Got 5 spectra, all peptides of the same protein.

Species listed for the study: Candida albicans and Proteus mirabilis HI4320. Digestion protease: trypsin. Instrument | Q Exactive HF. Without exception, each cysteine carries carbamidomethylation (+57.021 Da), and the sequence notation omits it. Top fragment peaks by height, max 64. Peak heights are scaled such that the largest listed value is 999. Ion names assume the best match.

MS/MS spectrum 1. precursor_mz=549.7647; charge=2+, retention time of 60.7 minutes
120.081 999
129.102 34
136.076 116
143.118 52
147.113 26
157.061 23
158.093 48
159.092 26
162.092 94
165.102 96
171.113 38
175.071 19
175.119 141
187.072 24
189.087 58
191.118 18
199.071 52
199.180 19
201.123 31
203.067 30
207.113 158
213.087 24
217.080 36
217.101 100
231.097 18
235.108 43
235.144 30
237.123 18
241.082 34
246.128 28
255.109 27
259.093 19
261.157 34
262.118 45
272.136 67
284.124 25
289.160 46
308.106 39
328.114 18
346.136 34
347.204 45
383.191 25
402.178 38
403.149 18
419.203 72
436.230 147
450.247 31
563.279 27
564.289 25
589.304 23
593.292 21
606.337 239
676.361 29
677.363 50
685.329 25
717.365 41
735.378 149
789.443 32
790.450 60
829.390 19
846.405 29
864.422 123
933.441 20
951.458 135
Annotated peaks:
mz,ion
175.119,y1 +R
289.160,y2 +N
436.230,y3 +F
606.337,y5 +GI
735.378,y6 +E
864.422,y7 +E
951.458,y8 +S
235.108,b2 +FS
158.093,y1-NH3
272.136,y2-NH3
419.203,y3-NH3
717.365,y6-H2O
846.405,y7-H2O
933.441,y8-H2O
207.113,a2
143.118,internal GI-CO
171.113,internal GI
187.072,internal EG
189.087,internal SE-CO
199.071,internal SE-H2O
217.080,internal SE
231.097,internal EE-CO
241.082,internal EE-H2O
259.093,internal EE
262.118,internal FN
403.149,internal SEEG
120.081,imm(F)
Possible peptides:
1. FSEEGIFNR - near certain
Probably co-isolated: FCIITDTAR/2 at m/z 548.78, with b2 308.106, y3 347.204, y5 563.279, y6 676.361, y7 789.443

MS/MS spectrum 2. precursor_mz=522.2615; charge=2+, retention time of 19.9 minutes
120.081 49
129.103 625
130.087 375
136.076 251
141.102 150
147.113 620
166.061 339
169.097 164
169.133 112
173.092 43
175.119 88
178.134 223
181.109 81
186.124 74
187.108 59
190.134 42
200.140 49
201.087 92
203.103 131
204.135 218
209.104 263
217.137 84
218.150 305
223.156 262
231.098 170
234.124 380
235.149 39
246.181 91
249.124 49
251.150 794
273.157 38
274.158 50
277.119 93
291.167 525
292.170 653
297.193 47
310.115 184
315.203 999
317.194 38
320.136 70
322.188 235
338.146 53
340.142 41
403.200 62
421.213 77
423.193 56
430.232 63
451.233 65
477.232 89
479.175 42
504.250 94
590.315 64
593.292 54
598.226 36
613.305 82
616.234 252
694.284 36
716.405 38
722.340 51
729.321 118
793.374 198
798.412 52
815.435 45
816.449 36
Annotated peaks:
mz,ion
147.113,y1 +K
218.150,y2 +A
315.203,y3 +P
430.232,y4 +D
593.292,y5 +Y
722.340,y6 +E
793.374,y7 +A
251.150,b2 +LH
322.188,b3 +A
451.233,b4 +E
729.321,b6 +YD
129.103,y1-H2O
130.087,y1-NH3
200.140,y2-H2O
297.193,y3-H2O
223.156,a2
141.102,internal PA-CO
169.097,internal PA
173.092,internal AE-CO
181.109,internal HA-CO
201.087,internal AE
209.104,internal HA
320.136,internal HAE-H2O
338.146,internal HAE
479.175,internal AEYD
136.076,imm(Y)
Possible peptides:
1. LHAEYDPAK - near certain

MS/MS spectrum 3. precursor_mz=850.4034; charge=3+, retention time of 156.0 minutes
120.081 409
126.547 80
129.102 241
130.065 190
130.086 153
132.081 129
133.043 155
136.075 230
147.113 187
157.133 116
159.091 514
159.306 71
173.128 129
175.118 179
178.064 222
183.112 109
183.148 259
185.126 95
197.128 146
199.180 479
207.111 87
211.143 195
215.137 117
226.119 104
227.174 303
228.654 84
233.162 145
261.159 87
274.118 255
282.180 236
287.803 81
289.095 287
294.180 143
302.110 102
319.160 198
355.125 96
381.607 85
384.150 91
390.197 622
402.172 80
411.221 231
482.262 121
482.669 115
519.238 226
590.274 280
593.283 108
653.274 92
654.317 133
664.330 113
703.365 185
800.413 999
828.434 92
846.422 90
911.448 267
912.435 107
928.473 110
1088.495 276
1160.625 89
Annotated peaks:
mz,ion
147.113,y1 +K
319.160,y3 +GD
390.197,y4 +A
519.238,y5 +E
590.274,y6 +A
703.365,y7 +L
800.413,y8 +P
928.473,y9 +Q
1088.495,y10 +C
227.174,b2 +LL
846.422,b8
129.102,y1-H2O
130.086,y1-NH3
911.448,y9-NH3
828.434,b8-H2O
199.180,a2
157.133,internal LA-CO
183.148,internal PL-CO
185.126,internal LA
211.143,internal PL
226.119,internal QP
274.118,internal SW
282.180,internal PLA
289.095,internal CQ
411.221,internal PLAE
482.262,internal PLAEA
120.081,imm(F)
133.043,imm(C(cam))
159.091,imm(W)
Possible peptides:
1. LLADNTAFSWDNLCQPLAEAGDK - near certain

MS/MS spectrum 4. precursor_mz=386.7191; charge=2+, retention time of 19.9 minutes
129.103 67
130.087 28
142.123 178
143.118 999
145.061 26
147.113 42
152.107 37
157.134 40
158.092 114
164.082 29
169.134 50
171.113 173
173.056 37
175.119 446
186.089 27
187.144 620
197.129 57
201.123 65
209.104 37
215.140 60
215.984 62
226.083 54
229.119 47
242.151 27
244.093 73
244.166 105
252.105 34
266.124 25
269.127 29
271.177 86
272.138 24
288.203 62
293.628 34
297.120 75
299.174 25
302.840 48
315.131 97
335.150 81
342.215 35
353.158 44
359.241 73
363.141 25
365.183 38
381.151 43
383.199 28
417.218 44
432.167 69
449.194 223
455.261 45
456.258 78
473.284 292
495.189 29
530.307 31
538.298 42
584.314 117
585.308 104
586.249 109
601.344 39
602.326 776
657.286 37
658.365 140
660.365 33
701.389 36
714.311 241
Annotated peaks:
mz,ion
175.119,y1 +R
288.203,y2 +L
359.241,y3 +A
473.284,y4 +N
602.326,y5 +E
701.389,y6 +V
171.113,b2 +AV
158.092,y1-NH3
271.177,y2-NH3
342.215,y3-NH3
456.258,y4-NH3
584.314,y5-H2O
143.118,a2
186.089,internal NA
201.123,internal VE-CO
226.083,internal EN-H2O
229.119,internal VE
244.093,internal EN
297.120,internal ENA-H2O
299.174,internal NAL
315.131,internal ENA
Possible peptides:
1. AVENALR - near certain

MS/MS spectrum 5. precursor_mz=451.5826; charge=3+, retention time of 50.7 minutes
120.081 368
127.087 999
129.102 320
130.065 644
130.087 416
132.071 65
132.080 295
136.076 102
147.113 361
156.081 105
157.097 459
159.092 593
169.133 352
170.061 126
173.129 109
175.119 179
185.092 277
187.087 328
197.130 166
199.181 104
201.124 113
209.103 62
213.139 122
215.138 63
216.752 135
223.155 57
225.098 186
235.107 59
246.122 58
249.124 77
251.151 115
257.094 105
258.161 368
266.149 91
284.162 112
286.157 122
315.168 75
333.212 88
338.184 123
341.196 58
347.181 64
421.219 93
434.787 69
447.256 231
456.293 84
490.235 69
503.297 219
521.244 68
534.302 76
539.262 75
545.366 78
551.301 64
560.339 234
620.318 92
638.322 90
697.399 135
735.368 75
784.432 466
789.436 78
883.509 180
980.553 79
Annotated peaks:
mz,ion
147.113,y1 +K
333.212,y3 +SV
447.256,y4 +N
560.339,y5 +L
697.399,y6 +H
784.432,y7 +S
883.509,y8 +V
980.553,y9 +P
534.302,y10^2 +S
286.157,b2 +VW
129.102,y1-H2O
130.087,y1-NH3
551.301,b5-H2O
638.322,b6-H2O
258.161,a2
266.149,internal SPV-H2O
284.162,internal SPV
315.168,internal LNS
338.184,internal SHL
421.219,internal PVSH
159.092,imm(W)
Possible peptides:
1. VWSPVSHLNSVK - near certain

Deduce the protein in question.
oligopeptidase A (prlC, B4F015, Proteus mirabilis).

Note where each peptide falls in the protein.
LLADNTAFSWDNLCQPLAEAGDK (40-62), VWSPVSHLNSVK (66-77), AVENALR (129-135), LHAEYDPAK (561-569), FSEEGIFNR (628-636).

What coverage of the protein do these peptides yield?
Of 680 residues, they cover 60 (9%).